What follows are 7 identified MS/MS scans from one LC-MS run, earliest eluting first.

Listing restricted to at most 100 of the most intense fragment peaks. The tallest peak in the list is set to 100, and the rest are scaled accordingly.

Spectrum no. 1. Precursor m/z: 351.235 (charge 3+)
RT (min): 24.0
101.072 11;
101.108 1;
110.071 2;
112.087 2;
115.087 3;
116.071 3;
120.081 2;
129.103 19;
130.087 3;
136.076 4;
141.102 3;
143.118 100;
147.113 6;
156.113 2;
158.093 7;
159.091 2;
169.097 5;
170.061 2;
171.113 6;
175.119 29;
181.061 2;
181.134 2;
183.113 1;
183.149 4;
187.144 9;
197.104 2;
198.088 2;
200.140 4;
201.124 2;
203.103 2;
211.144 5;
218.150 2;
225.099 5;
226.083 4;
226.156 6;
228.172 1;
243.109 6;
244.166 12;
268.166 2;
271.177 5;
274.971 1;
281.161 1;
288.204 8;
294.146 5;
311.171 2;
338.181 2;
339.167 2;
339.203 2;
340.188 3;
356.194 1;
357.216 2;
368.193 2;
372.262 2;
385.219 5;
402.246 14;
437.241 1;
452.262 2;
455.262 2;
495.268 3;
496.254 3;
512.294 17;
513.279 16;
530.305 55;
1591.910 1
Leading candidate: KVEPLLKPK (fairly high)
Fragment ions: 101.11 -> a1 | 129.10 -> y1-H2O | 130.09 -> y1-NH3 | 147.11 -> y1 | 211.14 -> b2-NH3 | 226.16 -> y2-H2O | 228.17 -> b2 | 244.17 -> y2 | 339.20 -> b3-H2O | 340.19 -> b3-NH3 | 357.22 -> b3 | 372.26 -> y3 | 437.24 -> b4-NH3

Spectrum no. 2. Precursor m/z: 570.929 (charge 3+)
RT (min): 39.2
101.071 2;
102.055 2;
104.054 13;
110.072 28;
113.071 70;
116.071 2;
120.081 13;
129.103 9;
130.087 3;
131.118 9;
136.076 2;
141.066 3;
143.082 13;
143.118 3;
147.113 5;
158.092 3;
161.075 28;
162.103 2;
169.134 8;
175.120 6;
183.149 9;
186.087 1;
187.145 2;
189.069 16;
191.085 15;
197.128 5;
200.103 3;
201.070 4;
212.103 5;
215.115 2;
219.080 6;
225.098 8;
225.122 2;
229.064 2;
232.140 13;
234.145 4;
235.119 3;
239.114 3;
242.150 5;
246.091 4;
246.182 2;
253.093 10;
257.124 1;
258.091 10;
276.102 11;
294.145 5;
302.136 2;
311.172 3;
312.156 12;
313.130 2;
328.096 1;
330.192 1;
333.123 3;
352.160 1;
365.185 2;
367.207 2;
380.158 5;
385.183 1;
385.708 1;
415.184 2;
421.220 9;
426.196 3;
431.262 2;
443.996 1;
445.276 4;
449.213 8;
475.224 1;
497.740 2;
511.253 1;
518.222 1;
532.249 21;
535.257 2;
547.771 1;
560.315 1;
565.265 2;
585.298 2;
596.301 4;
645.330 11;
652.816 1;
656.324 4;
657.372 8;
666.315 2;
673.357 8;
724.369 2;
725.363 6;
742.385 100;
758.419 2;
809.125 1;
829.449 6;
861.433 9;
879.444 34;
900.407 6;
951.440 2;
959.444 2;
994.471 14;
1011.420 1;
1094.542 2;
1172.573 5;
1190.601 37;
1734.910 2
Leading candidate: GMSMNPVDHPLGGGEGR (high)
Fragment ions: 102.06 -> Imm-E | 104.05 -> Imm-M | 110.07 -> Imm-H | 158.09 -> y1-NH3 | 161.08 -> a2 | 169.13 -> PV-CO internal | 175.12 -> y1 | 189.07 -> b2 | 191.09 -> MS-CO internal | 197.13 -> PV internal | 201.07 -> MS-H2O internal | 212.10 -> NP internal | 215.12 -> y2-NH3 | 219.08 -> MS internal | 225.10 -> DH-CO internal | 232.14 -> y2 | 235.12 -> HP internal | 246.09 -> MN internal | 253.09 -> DH internal | 258.09 -> b3-H2O | 276.10 -> b3 | 311.17 -> NPV internal | 312.16 -> PVD internal | 333.12 -> SMN internal | 352.16 -> VDH internal | 426.20 -> NPVD internal | 449.21 -> PVDH internal | 475.22 -> y5 | 497.74 -> y10++ | 511.25 -> PLGGGE internal | 532.25 -> y6 | 645.33 -> y7 | 652.82 -> y13++ | 724.37 -> y8-H2O | 725.36 -> y8-NH3 | 742.39 -> y8 | 861.43 -> y9-H2O | 879.44 -> y9 | 994.47 -> y10 | 1172.57 -> y12-H2O | 1190.60 -> y12
Apparently also in the isolation window: SKETLNPLANAQAQVK, charge 3, m/z 571.32; its peaks: 147.11 -> y1 | 246.18 -> y2 | 445.28 -> y4 | 673.36 -> b6 | 758.42 -> y7 | 829.45 -> y8

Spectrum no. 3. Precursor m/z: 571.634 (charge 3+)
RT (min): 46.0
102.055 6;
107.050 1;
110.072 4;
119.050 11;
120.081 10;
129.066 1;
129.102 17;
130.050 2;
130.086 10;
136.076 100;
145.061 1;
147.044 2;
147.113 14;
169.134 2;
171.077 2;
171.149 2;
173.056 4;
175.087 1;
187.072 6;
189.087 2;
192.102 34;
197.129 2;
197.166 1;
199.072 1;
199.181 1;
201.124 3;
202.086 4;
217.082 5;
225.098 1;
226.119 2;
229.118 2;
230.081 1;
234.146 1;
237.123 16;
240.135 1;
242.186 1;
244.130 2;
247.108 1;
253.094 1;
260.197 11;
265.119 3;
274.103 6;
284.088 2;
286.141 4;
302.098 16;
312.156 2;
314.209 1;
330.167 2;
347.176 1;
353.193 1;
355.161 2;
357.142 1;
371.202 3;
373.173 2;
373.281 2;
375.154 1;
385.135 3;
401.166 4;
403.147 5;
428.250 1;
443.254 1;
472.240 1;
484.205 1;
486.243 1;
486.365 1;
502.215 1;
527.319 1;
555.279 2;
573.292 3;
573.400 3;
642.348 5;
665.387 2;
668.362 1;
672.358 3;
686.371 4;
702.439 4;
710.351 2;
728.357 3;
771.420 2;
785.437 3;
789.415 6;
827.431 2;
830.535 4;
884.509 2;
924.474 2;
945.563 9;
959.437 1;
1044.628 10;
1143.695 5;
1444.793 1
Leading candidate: KGEIVDFPVEIDHSK (fairly high)
Fragment ions: 102.06 -> Imm-E | 110.07 -> Imm-H | 120.08 -> Imm-F | 129.10 -> y1-H2O | 130.09 -> y1-NH3 | 147.11 -> y1 | 234.15 -> y2 | 353.19 -> y3-H2O | 371.20 -> y3 | 428.25 -> b4 | 527.32 -> b5 | 642.35 -> b6 | 710.35 -> y6-H2O | 728.36 -> y6 | 789.42 -> b7 | 827.43 -> y7 | 924.47 -> y8
Apparently also in the isolation window: YTDGEVVDKESLILK, charge 3, m/z 570.31; its peaks: 260.20 -> y2 | 265.12 -> b2 | 373.28 -> y3 | 486.37 -> y4 | 573.40 -> y5 | 702.44 -> y6 | 830.54 -> y7 | 945.56 -> y8 | 1044.63 -> y9 | 1143.70 -> y10 | 1444.79 -> y13

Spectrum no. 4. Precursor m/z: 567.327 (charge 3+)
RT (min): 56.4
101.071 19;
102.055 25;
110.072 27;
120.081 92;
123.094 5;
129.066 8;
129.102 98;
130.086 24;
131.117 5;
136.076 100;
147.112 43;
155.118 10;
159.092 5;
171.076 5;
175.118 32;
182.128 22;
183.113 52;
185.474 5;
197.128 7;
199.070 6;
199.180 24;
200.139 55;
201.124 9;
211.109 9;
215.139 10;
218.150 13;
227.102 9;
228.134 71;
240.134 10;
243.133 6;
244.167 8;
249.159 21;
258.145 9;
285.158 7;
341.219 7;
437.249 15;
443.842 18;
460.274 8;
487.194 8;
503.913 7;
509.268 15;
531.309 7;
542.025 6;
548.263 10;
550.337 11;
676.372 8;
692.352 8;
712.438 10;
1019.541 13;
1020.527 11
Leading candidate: QVLNIIETLKNSEAK (high)
Fragment ions: 101.07 -> a1 | 102.06 -> Imm-E | 129.10 -> y1-H2O | 130.09 -> y1-NH3 | 147.11 -> y1 | 200.14 -> a2 | 201.12 -> y2-NH3 | 211.11 -> b2-NH3 | 218.15 -> y2 | 228.13 -> b2 | 341.22 -> b3 | 437.25 -> b4-H2O | 548.26 -> y5 | 550.34 -> b5-H2O | 676.37 -> y6 | 1019.54 -> y9

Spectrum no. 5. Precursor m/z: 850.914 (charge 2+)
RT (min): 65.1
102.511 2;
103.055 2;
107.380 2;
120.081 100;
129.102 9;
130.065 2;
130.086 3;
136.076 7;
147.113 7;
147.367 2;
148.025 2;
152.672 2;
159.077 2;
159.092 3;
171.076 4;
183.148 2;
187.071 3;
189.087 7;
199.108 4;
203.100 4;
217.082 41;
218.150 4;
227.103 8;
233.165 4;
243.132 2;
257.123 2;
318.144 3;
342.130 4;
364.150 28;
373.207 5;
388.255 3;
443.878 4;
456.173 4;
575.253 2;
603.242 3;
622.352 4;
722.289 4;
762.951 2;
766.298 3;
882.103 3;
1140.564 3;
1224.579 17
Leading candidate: TDFLPEDNFYAAVAK (high)
Fragment ions: 120.08 -> Imm-F | 129.10 -> y1-H2O | 130.09 -> y1-NH3 | 136.08 -> Imm-Y | 147.11 -> y1 | 189.09 -> a2 | 199.11 -> PE-CO internal | 217.08 -> b2 | 218.15 -> y2 | 227.10 -> PE internal | 342.13 -> PED internal | 364.15 -> b3 | 388.26 -> y4 | 456.17 -> PEDN internal | 603.24 -> PEDNF internal | 622.35 -> y6 | 1224.58 -> y11

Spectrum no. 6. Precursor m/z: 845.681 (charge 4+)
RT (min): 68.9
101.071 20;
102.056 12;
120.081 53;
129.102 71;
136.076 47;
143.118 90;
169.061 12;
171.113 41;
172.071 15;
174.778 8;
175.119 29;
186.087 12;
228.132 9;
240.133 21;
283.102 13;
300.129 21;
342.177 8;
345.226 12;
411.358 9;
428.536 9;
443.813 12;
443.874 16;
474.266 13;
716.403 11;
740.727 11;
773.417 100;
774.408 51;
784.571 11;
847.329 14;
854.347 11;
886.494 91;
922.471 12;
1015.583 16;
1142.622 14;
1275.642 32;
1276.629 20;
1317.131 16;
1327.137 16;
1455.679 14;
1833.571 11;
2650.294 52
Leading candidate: GLNGQFLTTEEYWRDNLEAQKIGLEEAVR (fairly high)
Fragment ions: 101.07 -> Imm-Q | 102.06 -> Imm-E | 120.08 -> Imm-F | 136.08 -> Imm-Y | 143.12 -> a2 | 171.11 -> b2 | 172.07 -> NG internal | 175.12 -> y1 | 186.09 -> GQ internal | 228.13 -> LN internal | 300.13 -> NGQ internal | 342.18 -> b4 | 345.23 -> y3 | 474.27 -> y4 | 716.40 -> y6 | 773.42 -> y7 | 886.49 -> y8 | 1317.13 -> y22-NH3++ | 2650.29 -> y22

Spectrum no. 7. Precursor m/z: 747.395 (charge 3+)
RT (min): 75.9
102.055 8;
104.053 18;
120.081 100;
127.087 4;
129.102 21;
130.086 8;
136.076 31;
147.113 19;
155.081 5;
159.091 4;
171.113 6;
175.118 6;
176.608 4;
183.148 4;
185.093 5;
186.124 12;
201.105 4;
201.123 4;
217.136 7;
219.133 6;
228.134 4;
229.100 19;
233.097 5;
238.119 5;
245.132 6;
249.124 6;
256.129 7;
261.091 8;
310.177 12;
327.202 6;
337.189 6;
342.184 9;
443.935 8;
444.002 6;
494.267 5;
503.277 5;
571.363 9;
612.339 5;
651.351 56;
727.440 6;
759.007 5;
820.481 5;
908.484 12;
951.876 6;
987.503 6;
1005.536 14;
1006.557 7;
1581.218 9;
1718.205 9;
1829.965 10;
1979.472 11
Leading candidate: KDLVSLAMEFTPGTVPMIYK (fairly high)
Fragment ions: 102.06 -> Imm-E | 104.05 -> Imm-M | 120.08 -> Imm-F | 127.09 -> PG-CO internal | 129.10 -> y1-H2O | 130.09 -> y1-NH3 | 136.08 -> Imm-Y | 147.11 -> y1 | 155.08 -> PG internal | 201.11 -> PM-CO internal | 201.12 -> SL internal | 217.14 -> MI-CO internal | 229.10 -> PM internal | 233.10 -> ME-CO internal | 238.12 -> TPG-H2O internal | 245.13 -> MI internal | 249.12 -> FT internal | 256.13 -> TPG internal | 261.09 -> ME internal | 310.18 -> y2 | 342.18 -> PMI internal | 494.27 -> b9++ | 503.28 -> y9++ | 651.35 -> y5 | 727.44 -> b7 | 908.48 -> y8 | 987.50 -> b9 | 1005.54 -> y9

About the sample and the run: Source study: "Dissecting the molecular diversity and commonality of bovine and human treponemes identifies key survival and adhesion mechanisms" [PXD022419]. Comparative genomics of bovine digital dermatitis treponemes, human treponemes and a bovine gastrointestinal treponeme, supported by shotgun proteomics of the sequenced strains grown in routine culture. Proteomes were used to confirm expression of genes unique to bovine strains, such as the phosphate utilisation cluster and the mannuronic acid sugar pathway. Experimental condition: material: cell pellet. Protein digestion was performed with trypsin. Data were collected on Q Exactive.